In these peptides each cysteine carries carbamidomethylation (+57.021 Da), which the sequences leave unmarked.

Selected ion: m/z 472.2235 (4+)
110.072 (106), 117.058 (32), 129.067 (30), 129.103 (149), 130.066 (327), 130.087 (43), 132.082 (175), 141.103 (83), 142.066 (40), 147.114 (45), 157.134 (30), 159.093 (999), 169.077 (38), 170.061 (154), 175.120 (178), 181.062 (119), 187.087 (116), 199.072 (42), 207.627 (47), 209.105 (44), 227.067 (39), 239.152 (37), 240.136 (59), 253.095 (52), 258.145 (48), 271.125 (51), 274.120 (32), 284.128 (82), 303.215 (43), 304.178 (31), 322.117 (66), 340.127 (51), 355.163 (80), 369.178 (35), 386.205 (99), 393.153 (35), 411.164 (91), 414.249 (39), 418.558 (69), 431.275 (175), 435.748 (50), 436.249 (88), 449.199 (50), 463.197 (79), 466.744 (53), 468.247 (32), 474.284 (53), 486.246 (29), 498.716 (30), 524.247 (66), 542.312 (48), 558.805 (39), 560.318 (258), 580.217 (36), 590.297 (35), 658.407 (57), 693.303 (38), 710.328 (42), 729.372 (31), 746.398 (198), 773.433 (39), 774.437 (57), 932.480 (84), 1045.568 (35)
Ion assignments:
y1	175.120
y2	303.215
y3	431.275
y4	560.318
y5	746.398
y6	932.480
y6(2+)	466.744
y7	1045.568
y8(2+)	558.805
y9(3+)	418.558
y3-NH3	414.249
y3-NH3(2+)	207.627
y4-H2O	542.312
y5-NH3	729.372
b2-H2O	227.067
internal-HA	209.105
internal-DH	253.095
internal-WS	274.120
internal-SDH-H2O	322.117
internal-SDH	340.127
internal-EQK	386.205
internal-SDHA	411.164
imm(H)	110.072
imm(W)	159.093
Peptide: Q[Deamidated]DWSDHAIWWEQKR, highly likely
Explained intensity: 52% | Cleavages seen: 9 of 13 | Observed mass: 1884.865 Da | Order not fixed by the main ion series: Q1-D5

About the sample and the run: Taxonomy: Homo sapiens. The sample was digested using trypsin. The fragments were produced by HCD.